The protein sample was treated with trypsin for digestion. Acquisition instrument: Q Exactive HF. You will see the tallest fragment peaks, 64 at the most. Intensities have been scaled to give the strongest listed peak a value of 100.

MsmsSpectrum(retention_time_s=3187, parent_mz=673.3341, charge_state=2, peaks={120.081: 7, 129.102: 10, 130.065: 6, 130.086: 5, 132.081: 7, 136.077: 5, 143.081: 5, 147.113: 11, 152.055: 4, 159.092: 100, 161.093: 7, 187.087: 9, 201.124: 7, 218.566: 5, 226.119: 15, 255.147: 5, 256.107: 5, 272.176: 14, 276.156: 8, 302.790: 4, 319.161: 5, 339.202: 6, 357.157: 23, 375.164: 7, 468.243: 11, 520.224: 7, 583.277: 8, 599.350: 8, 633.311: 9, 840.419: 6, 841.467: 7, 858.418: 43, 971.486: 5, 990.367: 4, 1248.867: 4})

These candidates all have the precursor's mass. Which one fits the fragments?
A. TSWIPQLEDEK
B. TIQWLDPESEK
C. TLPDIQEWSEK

Option A. Matches among the b and y ions: 7 for A, 2 for B and 2 for C.

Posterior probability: 0.99
Peak labels:
| m/z | ion |
|---|---|
| 129.102 | y1-H2O |
| 130.086 | y1-NH3 |
| 147.113 | y1 |
| 159.092 | W immonium |
| 161.093 | a2 |
| 226.119 | PQ internal |
| 276.156 | y2 |
| 339.202 | IPQ internal |
| 357.157 | b3-H2O |
| 375.164 | b3 |
| 468.243 | PQLE internal |
| 520.224 | y4 |
| 633.311 | y5 |
| 840.419 | y7-H2O |
| 858.418 | y7 |
| 971.486 | y8 |